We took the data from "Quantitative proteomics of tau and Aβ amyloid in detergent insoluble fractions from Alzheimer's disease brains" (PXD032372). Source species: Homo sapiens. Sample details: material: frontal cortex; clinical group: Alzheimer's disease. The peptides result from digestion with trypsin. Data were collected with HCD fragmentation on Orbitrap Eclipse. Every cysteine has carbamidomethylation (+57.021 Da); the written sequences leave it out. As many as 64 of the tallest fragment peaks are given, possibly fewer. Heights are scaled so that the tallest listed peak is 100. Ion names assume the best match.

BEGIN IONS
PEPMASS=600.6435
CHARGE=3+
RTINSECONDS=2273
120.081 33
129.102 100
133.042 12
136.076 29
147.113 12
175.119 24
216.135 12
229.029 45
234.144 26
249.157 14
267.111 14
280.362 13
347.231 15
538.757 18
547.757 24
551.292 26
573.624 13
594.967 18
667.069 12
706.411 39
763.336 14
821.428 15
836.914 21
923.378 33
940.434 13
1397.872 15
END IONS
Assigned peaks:
129.102  y1-H2O
706.411  y6
136.076  imm Y
234.144  y2
547.757  b11++
538.757  b11-H2O++
594.967  parent-NH3+++
347.231  y3
147.113  y1
216.135  y2-H2O
Best hit: KGASGESFSKDPYVLSK (probable, 90%)
PTMs: none; Elemental formula: C80H126N20O27; Monoisotopic mass: 1798.9101 Da; Matched intensity: 48%; Bonds covered: 4 of 16; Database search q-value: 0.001